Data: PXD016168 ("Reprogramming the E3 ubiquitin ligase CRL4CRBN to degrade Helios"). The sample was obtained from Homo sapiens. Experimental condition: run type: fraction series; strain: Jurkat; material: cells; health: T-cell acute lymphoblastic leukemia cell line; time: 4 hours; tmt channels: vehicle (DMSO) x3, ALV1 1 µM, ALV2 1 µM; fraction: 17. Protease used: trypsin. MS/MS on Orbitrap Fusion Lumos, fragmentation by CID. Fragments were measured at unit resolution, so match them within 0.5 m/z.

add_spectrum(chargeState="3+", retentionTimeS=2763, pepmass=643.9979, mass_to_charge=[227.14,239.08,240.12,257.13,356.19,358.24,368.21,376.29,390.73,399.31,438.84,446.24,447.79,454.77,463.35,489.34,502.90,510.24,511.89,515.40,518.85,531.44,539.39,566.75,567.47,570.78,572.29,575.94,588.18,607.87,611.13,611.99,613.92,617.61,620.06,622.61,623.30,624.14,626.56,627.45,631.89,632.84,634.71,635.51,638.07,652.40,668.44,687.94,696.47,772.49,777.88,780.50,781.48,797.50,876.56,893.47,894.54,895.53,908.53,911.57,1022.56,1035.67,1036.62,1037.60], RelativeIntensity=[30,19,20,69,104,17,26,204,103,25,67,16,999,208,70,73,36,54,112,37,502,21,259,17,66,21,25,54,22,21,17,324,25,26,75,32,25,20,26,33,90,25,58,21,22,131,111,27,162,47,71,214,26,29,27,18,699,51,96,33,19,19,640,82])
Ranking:
- (tmt)-QMYQQQPEEYK(tmt), probability 0.99
Modified residues: a TMT 6/10/11-plex tag on the N-terminus and a TMT 6/10/11-plex tag on K11 | Calculated monoisotopic mass: 1928.9708 Da | Backbone bonds with an ion: 9 of 10 | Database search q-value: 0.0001 | Protein match: Transcription factor 20 (TCF20, Q9UGU0) | Residues: 1088-1098 | Taxon: Homo sapiens
Interpreted peaks: y1+ +K(tmt) 376.29, y2+ +Y 539.39, y3+ +E 668.44, y4+ +E 797.50, y4++ 399.31, y5+ +P 894.54, y5++ 447.79, y6+ +Q 1022.56, y6++ 511.89, y7++ +Q 575.94, b2+ +(tmt)-QM 489.34, b3+ +Y 652.40, b5+ +QQ 908.53, b5++ 454.77, b6+ +Q 1036.62, b6++ 518.85, b8++ +PE 631.89, b9++ +E 696.47, y5-H2O+ 876.56, b4+ or y4-NH3+ 780.50, y5+ isotope 895.53, b6+ isotope 1037.60